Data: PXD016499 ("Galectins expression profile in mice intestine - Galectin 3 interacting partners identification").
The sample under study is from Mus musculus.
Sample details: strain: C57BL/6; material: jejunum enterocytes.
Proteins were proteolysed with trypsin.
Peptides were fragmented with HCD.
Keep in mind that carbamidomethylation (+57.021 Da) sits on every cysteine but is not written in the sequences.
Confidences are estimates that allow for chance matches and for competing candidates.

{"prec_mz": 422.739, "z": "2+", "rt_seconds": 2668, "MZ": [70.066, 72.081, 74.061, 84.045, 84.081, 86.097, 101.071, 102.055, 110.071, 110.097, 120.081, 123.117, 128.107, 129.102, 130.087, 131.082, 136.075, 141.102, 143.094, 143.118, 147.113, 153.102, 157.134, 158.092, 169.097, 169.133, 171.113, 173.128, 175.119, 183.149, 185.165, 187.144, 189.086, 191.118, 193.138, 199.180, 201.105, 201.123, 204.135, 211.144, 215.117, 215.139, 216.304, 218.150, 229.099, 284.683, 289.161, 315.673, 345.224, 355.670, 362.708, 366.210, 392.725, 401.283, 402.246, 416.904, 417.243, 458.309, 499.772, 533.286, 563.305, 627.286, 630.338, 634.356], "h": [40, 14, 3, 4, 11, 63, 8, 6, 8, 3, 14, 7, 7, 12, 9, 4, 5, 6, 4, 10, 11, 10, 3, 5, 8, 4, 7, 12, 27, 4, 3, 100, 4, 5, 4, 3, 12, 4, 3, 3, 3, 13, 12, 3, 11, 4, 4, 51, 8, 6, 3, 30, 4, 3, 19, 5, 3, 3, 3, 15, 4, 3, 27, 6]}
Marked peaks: {"175.119": "y1+", "289.161": "y2+", "402.246": "y3+", "533.286": "y4+", "630.338": "y5+", "315.673": "y5++", "215.139": "b2+", "158.092": "y1-NH3+", "74.061": "a1+", "187.144": "a2+", "183.149": "int(LP-CO)", "201.105": "int(PM-CO)", "211.144": "int(LP)", "229.099": "int(PM)", "70.066": "imm P", "86.097": "imm L/I"}
Best hit: TLPMINR (confidence 98%)
Chemical formula: C36H65N11O10S; Intensity explained: 56%; Taxon: Mus musculus; Measured neutral mass: 843.463 Da